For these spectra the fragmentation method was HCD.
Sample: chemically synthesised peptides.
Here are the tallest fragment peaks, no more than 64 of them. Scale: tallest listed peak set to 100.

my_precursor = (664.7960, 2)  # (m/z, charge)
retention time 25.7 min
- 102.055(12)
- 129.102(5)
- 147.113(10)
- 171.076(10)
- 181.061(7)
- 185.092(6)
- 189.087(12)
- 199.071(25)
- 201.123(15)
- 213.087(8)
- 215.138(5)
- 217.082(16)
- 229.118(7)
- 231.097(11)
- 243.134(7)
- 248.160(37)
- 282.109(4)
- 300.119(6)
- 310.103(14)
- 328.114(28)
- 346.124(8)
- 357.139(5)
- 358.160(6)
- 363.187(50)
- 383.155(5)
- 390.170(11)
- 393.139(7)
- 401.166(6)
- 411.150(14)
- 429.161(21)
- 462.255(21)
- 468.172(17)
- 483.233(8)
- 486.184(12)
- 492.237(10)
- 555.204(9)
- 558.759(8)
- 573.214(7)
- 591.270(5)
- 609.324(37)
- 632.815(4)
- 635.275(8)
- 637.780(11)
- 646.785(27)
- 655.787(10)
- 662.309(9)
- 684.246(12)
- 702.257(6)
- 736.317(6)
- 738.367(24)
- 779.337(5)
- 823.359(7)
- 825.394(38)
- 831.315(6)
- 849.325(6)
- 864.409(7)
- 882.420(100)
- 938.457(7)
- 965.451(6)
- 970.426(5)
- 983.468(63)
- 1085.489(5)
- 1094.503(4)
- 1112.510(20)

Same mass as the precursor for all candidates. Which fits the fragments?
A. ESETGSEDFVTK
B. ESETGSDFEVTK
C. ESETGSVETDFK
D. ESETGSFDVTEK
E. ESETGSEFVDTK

The answer is E. The matched b and y ions number 11 for A, 10 for B, 9 for C, 9 for D and 13 for E.

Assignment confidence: 0.99
What each peak is:
102.06  a1
129.10  y1-H2O
147.11  y1
189.09  a2
199.07  b2-H2O
213.09  int. ET-H2O
217.08  b2
231.10  int. ET
248.16  y2
328.11  b3-H2O
346.12  b3
363.19  y3
429.16  b4-H2O
462.26  y4
483.23  y9-H2O^2+
486.18  b5-H2O
492.24  y9^2+
573.21  b6-H2O
591.27  y11-H2O^2+
609.32  y5
655.79  precursor-H2O^2+
702.26  b7-H2O
738.37  y6
825.39  y7
849.33  b8-H2O
864.41  y8-H2O
882.42  y8
965.45  y9-H2O
983.47  y9
1094.50  y10-H2O
1112.51  y10